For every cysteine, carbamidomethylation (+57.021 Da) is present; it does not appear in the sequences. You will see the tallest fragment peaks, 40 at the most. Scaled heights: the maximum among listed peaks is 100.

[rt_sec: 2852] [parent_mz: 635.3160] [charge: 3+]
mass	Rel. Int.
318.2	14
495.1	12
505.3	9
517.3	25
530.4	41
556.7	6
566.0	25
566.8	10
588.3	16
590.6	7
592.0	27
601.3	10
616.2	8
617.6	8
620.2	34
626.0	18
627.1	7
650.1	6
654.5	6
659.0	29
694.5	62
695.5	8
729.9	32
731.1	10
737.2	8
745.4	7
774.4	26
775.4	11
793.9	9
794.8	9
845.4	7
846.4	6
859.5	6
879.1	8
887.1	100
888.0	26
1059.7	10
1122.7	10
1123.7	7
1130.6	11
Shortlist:
1. FAANTPGSELAAWAAQWL - 0.90
Chemical formula: C89H126N22O25
Error: -0.1 ppm
Share of listed intensity explained: 64%
Marked peaks: 318.2 -> y2 +WL | 517.3 -> y4 +AQ | 588.3 -> y5 +A | 774.4 -> y6 +W | 845.4 -> y7 +A | 505.3 -> b5 | 495.1 -> b10^2 | 1059.7 -> b11 +A | 530.4 -> b11^2 | 1130.6 -> b12 +A | 566.0 -> b12^2 | 659.0 -> b13^2 +W | 694.5 -> b14^2 +A | 729.9 -> b15^2 +A | 793.9 -> b16^2 +Q | 887.1 -> b17^2 +W | 556.7 -> b12-H2O^2 | 775.4 -> y6 13C

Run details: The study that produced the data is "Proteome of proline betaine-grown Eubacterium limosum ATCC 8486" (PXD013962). In terms of species, the sample is from Eubacterium limosum. The study asks which enzymes let the human gut acetogen Eubacterium limosum demethylate proline betaine to N-methyl proline. Cells grown on defined medium with proline betaine were profiled by proteomics, and the proteomes were compared with lactate-grown cells to find the proline betaine:tetrahydrofolate methyltransferase system. Sample details: strain: ATCC 8486; material: cells; medium: defined medium with 50 mM proline betaine; treatment: growth substrate proline betaine. The enzyme used for digestion was trypsin. MS used: Orbitrap Fusion. Fragment tolerance: 0.5 m/z.